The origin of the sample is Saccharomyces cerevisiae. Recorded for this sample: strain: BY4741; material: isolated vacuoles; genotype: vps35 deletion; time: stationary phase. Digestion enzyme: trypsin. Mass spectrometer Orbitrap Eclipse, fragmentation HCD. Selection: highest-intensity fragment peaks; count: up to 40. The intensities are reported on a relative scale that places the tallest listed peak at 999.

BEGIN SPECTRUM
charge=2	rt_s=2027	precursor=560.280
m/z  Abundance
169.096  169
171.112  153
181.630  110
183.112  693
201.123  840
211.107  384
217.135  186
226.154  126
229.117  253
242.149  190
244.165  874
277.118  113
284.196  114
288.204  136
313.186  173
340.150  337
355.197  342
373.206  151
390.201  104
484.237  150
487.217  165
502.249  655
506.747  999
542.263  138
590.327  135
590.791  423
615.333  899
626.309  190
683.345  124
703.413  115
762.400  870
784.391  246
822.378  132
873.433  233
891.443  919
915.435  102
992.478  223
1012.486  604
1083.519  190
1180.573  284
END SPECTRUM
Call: EVEFLEEPK (confident)
Molecular formula: C51H78N10O18; Bonds covered: 6 of 8; Neutral mass: 1118.545 Da; Stretches of unproven order: E1-V2, P8-K9
Ions assigned:
m/z 891.443: y7
m/z 615.333: y5
m/z 244.165: y2
m/z 762.400: y6
m/z 201.123: a2
m/z 502.249: y4
m/z 211.107: b2-H2O
m/z 355.197: y3-H2O
m/z 340.150: b3-H2O
m/z 229.117: b2
m/z 873.433: y7-H2O
m/z 487.217: b4-H2O
m/z 373.206: y3
m/z 484.237: y4-H2O
m/z 226.154: y2-H2O
m/z 277.118: internal EF
m/z 390.201: internal EFL